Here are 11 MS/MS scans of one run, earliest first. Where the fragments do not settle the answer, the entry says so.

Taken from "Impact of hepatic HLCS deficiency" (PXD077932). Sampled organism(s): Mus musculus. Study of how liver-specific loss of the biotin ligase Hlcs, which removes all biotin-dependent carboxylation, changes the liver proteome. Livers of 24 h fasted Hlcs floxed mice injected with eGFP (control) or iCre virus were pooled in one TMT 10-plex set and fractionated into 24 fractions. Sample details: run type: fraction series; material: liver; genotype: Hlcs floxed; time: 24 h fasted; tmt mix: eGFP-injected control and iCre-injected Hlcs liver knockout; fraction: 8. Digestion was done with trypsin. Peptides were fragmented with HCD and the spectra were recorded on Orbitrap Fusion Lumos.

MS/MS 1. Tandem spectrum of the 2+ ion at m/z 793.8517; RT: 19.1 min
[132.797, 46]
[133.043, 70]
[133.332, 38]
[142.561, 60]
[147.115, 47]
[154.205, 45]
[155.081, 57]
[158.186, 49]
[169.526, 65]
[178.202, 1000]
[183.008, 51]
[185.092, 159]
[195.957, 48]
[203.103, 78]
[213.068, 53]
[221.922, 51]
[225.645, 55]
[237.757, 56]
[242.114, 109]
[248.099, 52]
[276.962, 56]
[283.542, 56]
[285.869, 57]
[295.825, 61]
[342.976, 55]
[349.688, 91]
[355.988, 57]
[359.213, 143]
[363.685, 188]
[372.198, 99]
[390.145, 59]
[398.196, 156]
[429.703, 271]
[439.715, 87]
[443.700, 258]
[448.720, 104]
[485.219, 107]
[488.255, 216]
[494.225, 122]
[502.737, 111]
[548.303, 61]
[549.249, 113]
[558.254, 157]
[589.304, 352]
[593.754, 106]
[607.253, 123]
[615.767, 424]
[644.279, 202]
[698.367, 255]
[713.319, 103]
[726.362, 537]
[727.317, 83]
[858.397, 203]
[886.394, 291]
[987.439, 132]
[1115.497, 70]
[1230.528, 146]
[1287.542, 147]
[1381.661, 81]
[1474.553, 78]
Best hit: (tmt)-EETHC(cam)TQDGPSP
Confidence: high
Other possibilities: none in contention
Annotated peaks: 726.36 [b4], 615.77 [b8++], 589.30 [b3], 886.39 [b5], 698.37 [a4], 488.26 [b2], 858.40 [a5], 644.28 [b9++], 185.09 [y2-H2O], 558.25 [b7++], 1287.54 [b9], 1230.53 [b8], 359.21 [b1], 987.44 [b6], 607.25 [b8-NH3++], 494.23 [b6++], 549.25 [b7-H2O++], 242.11 [internal GPS], 485.22 [b6-H2O++], 727.32 [b11-H2O++], 203.10 [y2], 1115.50 [b7], 133.04 [imm. C(cam)], 390.15 [internal C(cam)TQ], 155.08 [internal GP]

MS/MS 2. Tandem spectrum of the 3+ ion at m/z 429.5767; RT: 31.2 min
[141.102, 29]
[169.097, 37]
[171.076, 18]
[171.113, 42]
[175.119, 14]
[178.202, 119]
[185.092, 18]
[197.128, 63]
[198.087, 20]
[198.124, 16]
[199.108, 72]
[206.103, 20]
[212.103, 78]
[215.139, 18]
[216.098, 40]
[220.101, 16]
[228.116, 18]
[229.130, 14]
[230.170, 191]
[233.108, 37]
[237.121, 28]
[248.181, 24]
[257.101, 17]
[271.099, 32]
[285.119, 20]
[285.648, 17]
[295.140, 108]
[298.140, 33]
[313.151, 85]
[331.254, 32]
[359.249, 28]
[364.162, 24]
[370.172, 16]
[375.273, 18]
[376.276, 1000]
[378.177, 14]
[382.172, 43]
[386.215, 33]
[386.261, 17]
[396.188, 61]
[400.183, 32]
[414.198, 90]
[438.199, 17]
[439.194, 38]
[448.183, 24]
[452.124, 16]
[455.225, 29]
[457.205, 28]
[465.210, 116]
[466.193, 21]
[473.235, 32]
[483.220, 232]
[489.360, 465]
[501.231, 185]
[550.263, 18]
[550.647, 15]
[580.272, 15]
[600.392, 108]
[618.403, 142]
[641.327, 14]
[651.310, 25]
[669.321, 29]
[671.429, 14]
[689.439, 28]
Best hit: TPNTSPAELK(tmt)
Confidence: high
Other possibilities: none in contention
Annotated peaks: 376.28 [y1], 489.36 [y2], 483.22 [b5-H2O], 230.17 [cleaved tag], 501.23 [b5], 618.40 [y3], 295.14 [b3-H2O], 600.39 [y3-H2O], 414.20 [b4], 313.15 [b3], 212.10 [internal PN], 199.11 [b2], 396.19 [b4-H2O], 171.11 [a2], 216.10 [internal NT], 169.10 [internal PA], 298.14 [internal PAE], 473.24 [a5], 400.18 [internal PNTS], 141.10 [internal PA-CO], 669.32 [b7], 689.44 [y4], 359.25 [y1-NH3], 651.31 [b7-H2O], 198.09 [internal NT-H2O], 185.09 [internal SP], 580.27 [b6-H2O], 671.43 [y4-H2O], 641.33 [a7]

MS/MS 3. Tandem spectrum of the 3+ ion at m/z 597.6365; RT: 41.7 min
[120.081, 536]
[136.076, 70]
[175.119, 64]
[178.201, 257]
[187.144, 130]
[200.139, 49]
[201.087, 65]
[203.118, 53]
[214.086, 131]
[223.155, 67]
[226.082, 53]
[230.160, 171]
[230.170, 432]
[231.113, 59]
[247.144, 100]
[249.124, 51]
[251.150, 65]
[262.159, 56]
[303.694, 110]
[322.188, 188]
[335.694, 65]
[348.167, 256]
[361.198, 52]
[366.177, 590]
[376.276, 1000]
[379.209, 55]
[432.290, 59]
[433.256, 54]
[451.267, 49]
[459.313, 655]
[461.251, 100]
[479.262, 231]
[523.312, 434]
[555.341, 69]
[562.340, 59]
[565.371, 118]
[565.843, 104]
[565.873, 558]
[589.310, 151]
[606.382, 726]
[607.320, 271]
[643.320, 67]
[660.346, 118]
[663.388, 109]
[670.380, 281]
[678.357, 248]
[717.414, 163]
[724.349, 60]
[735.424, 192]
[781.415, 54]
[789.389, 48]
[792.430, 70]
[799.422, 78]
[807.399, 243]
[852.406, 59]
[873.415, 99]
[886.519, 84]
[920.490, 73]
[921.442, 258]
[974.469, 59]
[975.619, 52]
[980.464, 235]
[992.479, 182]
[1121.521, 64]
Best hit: EVHIQAENAEFM(ox)K(tmt)
Confidence: high
Other possibilities: none in contention
Annotated peaks: 376.28 [y1], 606.38 [y3-CH4SO], 459.31 [y2-CH4SO], 366.18 [b3], 120.08 [imm. F], 523.31 [y2], 230.17 [cleaved tag], 670.38 [y3], 607.32 [b5], 921.44 [b8], 348.17 [b3-H2O], 678.36 [b6], 807.40 [b7], 479.26 [b4], 735.42 [y4-CH4SO], 992.48 [b9], 230.16 [y2-CH4SO++], 589.31 [b5-H2O], 660.35 [b6-H2O], 303.69 [y3-CH4SO++], 461.25 [b4-H2O], 799.42 [y4], 223.16 [internal HI-CO], 201.09 [internal AE], 251.15 [internal HI], 335.69 [y3++], 1121.52 [b10], 974.47 [b9-H2O], 262.16 [y2++], 379.21 [internal HIQ], 781.42 [y4-H2O], 451.27 [a4], 789.39 [b7-H2O]

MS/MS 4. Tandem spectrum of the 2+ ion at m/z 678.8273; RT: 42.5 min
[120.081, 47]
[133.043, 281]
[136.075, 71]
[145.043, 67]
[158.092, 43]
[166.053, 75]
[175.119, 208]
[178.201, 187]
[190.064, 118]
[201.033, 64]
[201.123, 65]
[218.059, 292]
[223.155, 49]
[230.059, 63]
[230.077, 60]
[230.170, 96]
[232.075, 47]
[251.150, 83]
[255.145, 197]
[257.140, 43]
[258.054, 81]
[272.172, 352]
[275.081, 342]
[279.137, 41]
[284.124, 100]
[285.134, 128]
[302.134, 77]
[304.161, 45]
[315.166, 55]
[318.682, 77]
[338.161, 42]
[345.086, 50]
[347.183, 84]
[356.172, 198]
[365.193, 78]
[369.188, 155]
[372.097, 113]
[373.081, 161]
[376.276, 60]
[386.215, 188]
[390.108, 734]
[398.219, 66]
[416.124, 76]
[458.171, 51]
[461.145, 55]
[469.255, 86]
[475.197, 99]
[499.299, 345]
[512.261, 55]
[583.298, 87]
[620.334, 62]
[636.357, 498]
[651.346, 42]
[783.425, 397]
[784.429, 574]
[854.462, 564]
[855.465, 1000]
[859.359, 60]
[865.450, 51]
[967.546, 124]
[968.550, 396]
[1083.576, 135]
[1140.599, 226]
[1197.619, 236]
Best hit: C(cam)GGDIAFHLNPR
Confidence: high
Other possibilities: none in contention
Annotated peaks: 390.11 [b4], 854.46 [y7], 636.36 [y5], 783.43 [y6], 272.17 [y2], 499.30 [y4], 275.08 [b3], 218.06 [b2], 133.04 [a1], 175.12 [y1], 356.17 [internal AFH], 255.15 [y2-NH3], 386.22 [y3], 369.19 [y3-NH3], 285.13 [internal FH], 967.55 [y8], 190.06 [a2], 372.10 [b4-H2O], 469.26 [internal IAFH], 251.15 [internal HL], 365.19 [internal HLN], 398.22 [internal FHL], 230.08 [internal GGD], 512.26 [internal FHLN], 223.16 [internal HL-CO], 120.08 [imm. F], 257.14 [internal FH-CO], 158.09 [y1-NH3]

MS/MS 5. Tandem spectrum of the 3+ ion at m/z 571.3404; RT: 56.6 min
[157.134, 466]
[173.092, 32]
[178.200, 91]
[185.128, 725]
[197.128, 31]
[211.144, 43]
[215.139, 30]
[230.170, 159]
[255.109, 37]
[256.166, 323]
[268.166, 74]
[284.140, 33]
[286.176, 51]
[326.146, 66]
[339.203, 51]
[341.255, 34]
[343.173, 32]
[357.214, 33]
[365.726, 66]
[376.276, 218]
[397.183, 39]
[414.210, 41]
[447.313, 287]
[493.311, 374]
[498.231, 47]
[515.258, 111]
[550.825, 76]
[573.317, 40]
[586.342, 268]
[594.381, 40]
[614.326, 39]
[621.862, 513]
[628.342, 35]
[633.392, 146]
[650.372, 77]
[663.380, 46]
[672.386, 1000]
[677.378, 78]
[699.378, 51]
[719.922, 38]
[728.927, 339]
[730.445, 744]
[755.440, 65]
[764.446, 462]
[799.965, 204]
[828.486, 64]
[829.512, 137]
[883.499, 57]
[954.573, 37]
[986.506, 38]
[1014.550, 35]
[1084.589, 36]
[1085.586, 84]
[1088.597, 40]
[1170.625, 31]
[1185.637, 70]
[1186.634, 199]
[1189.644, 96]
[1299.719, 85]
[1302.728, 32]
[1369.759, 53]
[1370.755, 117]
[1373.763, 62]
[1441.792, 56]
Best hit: LAALTAADRVPWAK(tmt)
Confidence: high
Other possibilities: none in contention
Annotated peaks: 672.39 [y10++], 730.45 [y4], 185.13 [b2], 621.86 [y9++], 157.13 [a2], 764.45 [y12++], 493.31 [y6++], 728.93 [y11++], 256.17 [b3], 447.31 [y2], 586.34 [y8++], 376.28 [y1], 799.97 [y13++], 230.17 [cleaved tag], 633.39 [y3], 829.51 [y5], 550.83 [y7++], 268.17 [internal ALT-H2O], 365.73 [y4++], 755.44 [y12-H2O++], 883.50 [b9], 286.18 [internal ALT], 663.38 [y10-H2O++], 414.21 [internal AADR], 719.92 [y11-H2O++], 284.14 [internal PW], 357.21 [y4-NH3++], 173.09 [internal TA], 343.17 [internal ADR], 197.13 [internal VP], 215.14 [internal LT]

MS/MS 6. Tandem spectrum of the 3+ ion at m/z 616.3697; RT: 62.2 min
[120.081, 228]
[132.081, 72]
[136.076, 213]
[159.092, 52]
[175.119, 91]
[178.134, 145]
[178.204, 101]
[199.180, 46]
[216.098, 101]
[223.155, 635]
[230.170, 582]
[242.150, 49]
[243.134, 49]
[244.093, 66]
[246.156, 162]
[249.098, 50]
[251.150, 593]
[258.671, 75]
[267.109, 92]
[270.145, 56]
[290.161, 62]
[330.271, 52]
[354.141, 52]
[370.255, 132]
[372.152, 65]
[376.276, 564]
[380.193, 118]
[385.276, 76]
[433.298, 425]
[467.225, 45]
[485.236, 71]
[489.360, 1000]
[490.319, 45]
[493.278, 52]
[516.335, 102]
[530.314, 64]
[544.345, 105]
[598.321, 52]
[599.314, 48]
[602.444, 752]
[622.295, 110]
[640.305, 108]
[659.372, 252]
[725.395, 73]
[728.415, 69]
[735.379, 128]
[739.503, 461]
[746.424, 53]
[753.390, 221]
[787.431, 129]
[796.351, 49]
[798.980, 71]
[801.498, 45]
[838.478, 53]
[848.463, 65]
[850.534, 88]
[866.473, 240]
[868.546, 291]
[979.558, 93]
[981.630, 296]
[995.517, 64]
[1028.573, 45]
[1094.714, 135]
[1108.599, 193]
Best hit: HLSQSSLLLEHLLK(tmt)
Confidence: high
Other possibilities: none in contention
Annotated peaks: 489.36 [y2], 602.44 [y3], 223.16 [a2], 251.15 [b2], 230.17 [cleaved tag], 376.28 [y1], 739.50 [y4], 981.63 [y6], 868.55 [y5], 866.47 [b8], 753.39 [b7], 1108.60 [b10], 1094.71 [y7], 370.26 [y4++], 735.38 [b7-H2O], 380.19 [internal LEH], 622.30 [b6-H2O], 640.31 [b6], 216.10 [internal SQ], 979.56 [b9], 267.11 [internal EH], 850.53 [y5-H2O], 725.40 [a7], 798.98 [y12++], 848.46 [b8-H2O], 838.48 [a8], 493.28 [internal LLEH], 249.10 [internal EH-H2O], 243.13 [internal LE]

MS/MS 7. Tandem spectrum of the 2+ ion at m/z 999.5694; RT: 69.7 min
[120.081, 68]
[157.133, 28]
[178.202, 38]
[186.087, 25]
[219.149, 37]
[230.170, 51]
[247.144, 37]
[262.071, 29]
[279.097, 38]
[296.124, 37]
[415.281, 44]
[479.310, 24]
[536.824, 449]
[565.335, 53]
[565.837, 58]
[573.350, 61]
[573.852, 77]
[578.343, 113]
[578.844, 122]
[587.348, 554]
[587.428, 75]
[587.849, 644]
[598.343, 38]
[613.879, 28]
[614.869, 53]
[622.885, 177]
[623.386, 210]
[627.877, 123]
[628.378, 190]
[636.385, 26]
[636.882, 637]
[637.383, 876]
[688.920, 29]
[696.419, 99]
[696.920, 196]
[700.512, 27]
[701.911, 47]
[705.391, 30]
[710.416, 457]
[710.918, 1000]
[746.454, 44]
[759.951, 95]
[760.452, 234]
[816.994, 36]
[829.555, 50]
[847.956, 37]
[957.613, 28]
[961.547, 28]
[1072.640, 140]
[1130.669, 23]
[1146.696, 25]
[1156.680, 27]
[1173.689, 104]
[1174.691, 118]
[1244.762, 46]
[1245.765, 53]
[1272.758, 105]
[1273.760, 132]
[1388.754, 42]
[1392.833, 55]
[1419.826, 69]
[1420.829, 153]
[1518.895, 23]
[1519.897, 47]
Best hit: (tmt)-K(tmt)LEQDTVFVLANY
Confidence: high
Other possibilities: none in contention
Annotated peaks: 637.38 [b7++ M+1], 587.85 [b6++ M+1], 636.88 [b7++], 587.35 [b6++], 710.42 [b8++], 1072.64 [b5], 1273.76 [b7 M+1], 627.88 [b7-H2O++], 578.84 [b6-H2O++ M+1], 1174.69 [b6 M+1], 578.34 [b6-H2O++], 1272.76 [b7], 1173.69 [b6], 759.95 [b9++], 587.43 [b1], 1419.83 [b8], 120.08 [imm. F], 1245.77 [a7 M+1], 230.17 [cleaved tag], 829.56 [b3], 1244.76 [a7], 279.10 [y2-NH3], 296.12 [y2], 957.61 [b4], 700.51 [b2], 1518.90 [b9]

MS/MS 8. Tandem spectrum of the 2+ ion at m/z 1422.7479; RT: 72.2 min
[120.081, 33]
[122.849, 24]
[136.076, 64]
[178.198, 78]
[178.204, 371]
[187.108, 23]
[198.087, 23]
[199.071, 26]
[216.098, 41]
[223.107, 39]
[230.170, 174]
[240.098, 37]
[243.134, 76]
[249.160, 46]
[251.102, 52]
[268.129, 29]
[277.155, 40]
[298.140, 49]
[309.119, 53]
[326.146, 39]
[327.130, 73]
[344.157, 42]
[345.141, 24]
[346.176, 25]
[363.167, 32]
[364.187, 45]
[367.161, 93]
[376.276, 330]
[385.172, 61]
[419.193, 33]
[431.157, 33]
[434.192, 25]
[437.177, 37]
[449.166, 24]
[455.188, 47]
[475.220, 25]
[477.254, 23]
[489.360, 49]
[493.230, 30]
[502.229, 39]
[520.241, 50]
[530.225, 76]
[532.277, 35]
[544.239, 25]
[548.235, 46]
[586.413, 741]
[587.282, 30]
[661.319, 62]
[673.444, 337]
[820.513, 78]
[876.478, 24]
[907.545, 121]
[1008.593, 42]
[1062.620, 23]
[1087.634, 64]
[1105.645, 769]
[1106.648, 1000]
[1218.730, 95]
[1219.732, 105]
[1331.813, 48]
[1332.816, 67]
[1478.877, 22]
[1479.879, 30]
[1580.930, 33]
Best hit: ESVSYLESQQNTFLIPTSFSPLK(tmt)
Confidence: high
Other possibilities: none in contention
Annotated peaks: 1106.65 [y8 M+1], 1105.65 [y8], 586.41 [y3], 673.44 [y4], 376.28 [y1], 230.17 [cleaved tag], 907.55 [y6], 1219.73 [y9 M+1], 1218.73 [y9], 820.51 [y5], 243.13 [internal LE], 327.13 [internal ESQ-H2O], 1332.82 [y10 M+1], 1087.63 [y8-H2O], 136.08 [imm. Y], 661.32 [b6-H2O], 385.17 [b4-H2O], 251.10 [internal SY], 520.24 [internal PTSFS], 489.36 [y2], 298.14 [b3-H2O], 1331.81 [y10], 548.24 [b5-H2O], 249.16 [internal YL-CO], 364.19 [internal SYL], 1008.59 [y7], 344.16 [internal SQQ], 216.10 [internal SQ], 277.16 [internal YL], 326.15 [internal SQQ-H2O], 223.11 [internal SY-CO], 419.19 [internal SFSP], 120.08 [imm. F], 363.17 [internal NTF], 1479.88 [y11 M+1], 493.23 [internal SYLE], 199.07 [b2-H2O], 346.18 [internal SYL-H2O], 345.14 [internal ESQ], 187.11 [internal SV], 198.09 [internal SQ-H2O], 1478.88 [y11]

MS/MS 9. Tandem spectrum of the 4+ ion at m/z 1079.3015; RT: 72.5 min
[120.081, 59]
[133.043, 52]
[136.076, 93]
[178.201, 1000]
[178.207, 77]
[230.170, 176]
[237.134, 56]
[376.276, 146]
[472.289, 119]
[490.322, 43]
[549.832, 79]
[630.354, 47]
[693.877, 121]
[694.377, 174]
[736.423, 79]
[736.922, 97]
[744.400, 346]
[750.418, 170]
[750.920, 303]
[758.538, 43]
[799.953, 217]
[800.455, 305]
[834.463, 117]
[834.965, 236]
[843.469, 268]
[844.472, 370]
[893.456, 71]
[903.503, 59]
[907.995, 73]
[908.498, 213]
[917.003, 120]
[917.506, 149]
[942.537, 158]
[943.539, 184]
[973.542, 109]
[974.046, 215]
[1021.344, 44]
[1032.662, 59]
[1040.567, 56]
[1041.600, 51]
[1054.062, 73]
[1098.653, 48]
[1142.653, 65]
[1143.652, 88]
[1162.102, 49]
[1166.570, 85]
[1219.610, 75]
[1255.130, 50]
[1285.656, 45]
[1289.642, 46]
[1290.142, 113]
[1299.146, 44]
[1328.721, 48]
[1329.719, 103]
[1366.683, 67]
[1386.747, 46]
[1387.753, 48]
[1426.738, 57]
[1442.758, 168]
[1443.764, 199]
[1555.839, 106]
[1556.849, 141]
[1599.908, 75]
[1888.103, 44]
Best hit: (tmt)-LGK(tmt)PEDC(cam)AGIVSFLC(cam)SEDASYINGETVVVGGGTPSRL at M+1
Confidence: fairly high
Other possibilities: none in contention
Annotated peaks: 844.47 [y9 M+1], 744.40 [y8], 800.46 [b11++ M+1], 750.92 [b10++ M+1], 843.47 [y9], 834.97 [b12-H2O++ M+1], 799.95 [b11++], 974.05 [b14++ M+1], 908.50 [b13-NH3++], 1443.76 [y15 M+1], 943.54 [y10 M+1], 230.17 [cleaved tag], 694.38 [b9++ M+1], 750.42 [b10++], 1442.76 [y15], 942.54 [y10], 917.51 [b13++ M+1], 1556.85 [y16 M+1], 693.88 [b9++], 917.00 [b13++], 472.29 [y4], 834.46 [b12-H2O++], 1290.14 [b20-NH3++ M+1], 973.54 [b14++], 1555.84 [y16], 1329.72 [b8], 136.08 [imm. Y], 1143.65 [y12 M+1], 549.83 [b6++], 908.00 [b13-H2O++], 1142.65 [y12], 120.08 [imm. F], 133.04 [imm. C(cam)], 1041.60 [y11], 1098.65 [b6], 1387.75 [b9 M+1], 1328.72 [y14], 630.35 [y6], 1386.75 [b9], 1289.64 [b20-NH3++]

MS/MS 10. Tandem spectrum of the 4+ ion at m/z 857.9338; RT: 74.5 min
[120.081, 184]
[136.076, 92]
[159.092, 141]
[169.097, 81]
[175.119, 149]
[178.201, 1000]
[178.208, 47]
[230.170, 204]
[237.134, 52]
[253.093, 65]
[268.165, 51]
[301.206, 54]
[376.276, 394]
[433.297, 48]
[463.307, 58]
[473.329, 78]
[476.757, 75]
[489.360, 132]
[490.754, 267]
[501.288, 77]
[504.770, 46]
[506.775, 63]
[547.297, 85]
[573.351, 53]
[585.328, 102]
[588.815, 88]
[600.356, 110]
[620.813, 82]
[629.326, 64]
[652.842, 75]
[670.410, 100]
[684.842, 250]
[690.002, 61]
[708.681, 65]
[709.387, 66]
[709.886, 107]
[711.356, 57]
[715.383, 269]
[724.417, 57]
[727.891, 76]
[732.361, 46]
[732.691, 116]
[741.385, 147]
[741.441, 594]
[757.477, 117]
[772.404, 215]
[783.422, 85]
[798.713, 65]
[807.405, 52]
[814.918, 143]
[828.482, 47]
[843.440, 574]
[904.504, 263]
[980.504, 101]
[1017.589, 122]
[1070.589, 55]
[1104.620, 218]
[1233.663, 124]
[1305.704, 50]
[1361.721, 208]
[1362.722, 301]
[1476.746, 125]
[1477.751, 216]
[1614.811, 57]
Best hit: (tmt)-AEAVDGAHLM(ox)QIFWHDGAESLYPAVWLR at M+1
Confidence: high
Other possibilities: none in contention
Annotated peaks: 741.44 [y6], 843.44 [b7], 1362.72 [y12 M+1], 715.38 [b5], 490.75 [b8++], 904.50 [y7], 684.84 [b11++], 1104.62 [y9], 1477.75 [y13 M+1], 772.40 [b6], 1361.72 [y12], 230.17 [cleaved tag], 120.08 [imm. F], 175.12 [y1], 741.39 [b12++], 814.92 [b13++], 159.09 [imm. W], 1476.75 [y13], 1233.66 [y10], 1017.59 [y8], 732.69 [b18+++ M+1], 600.36 [b4], 980.50 [b8], 136.08 [imm. Y], 547.30 [b9++], 620.81 [b10++], 169.10 [internal PA], 501.29 [b3], 253.09 [internal HD], 708.68 [b17+++], 724.42 [y6-NH3], 301.21 [b1], 573.35 [y4], 807.41 [y14++], 268.17 [internal PAV], 732.36 [b18+++]

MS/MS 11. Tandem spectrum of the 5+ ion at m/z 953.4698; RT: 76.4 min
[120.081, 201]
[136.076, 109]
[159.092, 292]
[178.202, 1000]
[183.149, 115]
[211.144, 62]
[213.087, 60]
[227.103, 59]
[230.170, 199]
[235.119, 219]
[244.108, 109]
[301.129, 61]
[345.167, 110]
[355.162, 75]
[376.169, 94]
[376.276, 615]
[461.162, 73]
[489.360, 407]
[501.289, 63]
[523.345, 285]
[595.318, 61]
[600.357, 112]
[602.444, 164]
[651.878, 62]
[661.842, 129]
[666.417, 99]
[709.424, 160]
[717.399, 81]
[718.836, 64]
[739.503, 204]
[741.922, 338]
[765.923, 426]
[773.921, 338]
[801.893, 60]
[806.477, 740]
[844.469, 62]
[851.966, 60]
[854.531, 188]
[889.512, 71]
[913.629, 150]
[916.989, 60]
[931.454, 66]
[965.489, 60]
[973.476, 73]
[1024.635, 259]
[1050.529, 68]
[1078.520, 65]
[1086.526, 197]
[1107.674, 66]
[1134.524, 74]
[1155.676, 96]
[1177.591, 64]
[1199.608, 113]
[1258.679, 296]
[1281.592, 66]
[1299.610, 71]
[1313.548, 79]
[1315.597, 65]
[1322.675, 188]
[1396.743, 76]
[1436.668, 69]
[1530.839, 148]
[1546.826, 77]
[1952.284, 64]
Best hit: HPQELLTSMDFHPVPSIIGVNTDEC(cam)GWGVPM(ox)FMGLDHIIK(tmt)
Confidence: low
Other possibilities: HPQELLTSMDFHPVPSIIGVNTDEC(cam)GW(ox)GVPMFMGLDHIIK(tmt) - very low; HPQELLTSMDFHPVPSIIGVNTDEC(cam)GWGVP(ox)MFMGLDHIIK(tmt) - very low
Annotated peaks (first sequence): 376.28 [y1], 489.36 [y2], 741.92 [y11-CH4SO++], 773.92 [y11++], 159.09 [imm. W], 1024.64 [y7], 235.12 [b2], 739.50 [y4], 120.08 [imm. F], 230.17 [cleaved tag], 854.53 [y5], 602.44 [y3], 345.17 [b3-H2O], 1155.68 [y8], 1546.83 [y11], 355.16 [internal PQE], 1134.52 [b10-H2O], 461.16 [internal C(cam)GWG], 1299.61 [b11], 1436.67 [b12], 1050.53 [b19++], 1281.59 [b11-H2O], 718.84 [b12++], 651.88 [y9++], 301.13 [internal GWG], 965.49 [b17++], 851.97 [y13++]